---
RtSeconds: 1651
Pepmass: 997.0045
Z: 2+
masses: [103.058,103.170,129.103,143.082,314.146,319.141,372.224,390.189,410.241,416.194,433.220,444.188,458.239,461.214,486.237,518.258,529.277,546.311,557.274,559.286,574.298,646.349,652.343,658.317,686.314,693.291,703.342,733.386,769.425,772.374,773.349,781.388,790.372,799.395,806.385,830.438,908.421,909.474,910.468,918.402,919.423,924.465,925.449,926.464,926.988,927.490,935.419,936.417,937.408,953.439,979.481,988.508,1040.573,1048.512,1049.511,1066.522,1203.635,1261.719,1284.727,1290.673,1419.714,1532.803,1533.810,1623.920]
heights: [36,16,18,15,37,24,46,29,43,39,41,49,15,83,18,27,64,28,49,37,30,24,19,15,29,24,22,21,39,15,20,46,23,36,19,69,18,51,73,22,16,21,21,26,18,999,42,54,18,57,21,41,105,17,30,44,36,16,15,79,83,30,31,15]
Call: AAGNFIESYIPPSKQNEK
Match probability: 0.99
Lower-ranked matches: none in contention
Modified residues: none
Molecular formula: C89H137N23O29
Precursor mass error: -0.4 ppm
Matched intensity: 75%
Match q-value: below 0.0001
Protein match: TPR repeat-containing protein (Amuc_1776, B2UMN8)
Position in protein: 499-516
Taxon: Akkermansia muciniphila
Order not shown by the fragments: G3-N4, Q15-K18
Identified fragments: 518.258 is y(4) | 646.349 is y(5) | 733.386 is y(6) | 830.438 is y(7) | 927.490 is y(8) | 1040.573 is y(9) | 1203.635 is y(10) | 1290.673 is y(11) | 1419.714 is y(12) | 1532.803 is y(13) | 143.082 is b(2) | 314.146 is b(4) | 461.214 is b(5) | 574.298 is b(6) | 703.342 is b(7) | 790.372 is b(8) | 953.439 is b(9) | 1066.522 is b(10) | 129.103 is y(1)-H2O | 909.474 is y(8)-H2O | 910.468 is y(8)-NH3 | 444.188 is b(5)-NH3 | 557.274 is b(6)-NH3 | 686.314 is b(7)-NH3 | 773.349 is b(8)-NH3 | 935.419 is b(9)-H2O | 936.417 is b(9)-NH3 | 1048.512 is b(10)-H2O | 433.220 is a(5) | 925.449 is a(9) | 319.141 is GNF internal | 410.241 is PPSK internal | 458.239 is SKQN internal | 652.343 is PPSKQN internal | 1533.810 is y(13) M+1

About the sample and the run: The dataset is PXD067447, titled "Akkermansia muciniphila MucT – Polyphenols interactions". The origin of the sample is Akkermansia muciniphila ATCC BAA-835. The proteins were cleaved with trypsin. MS instrument: Orbitrap Exploris 480 | fragmentation: HCD.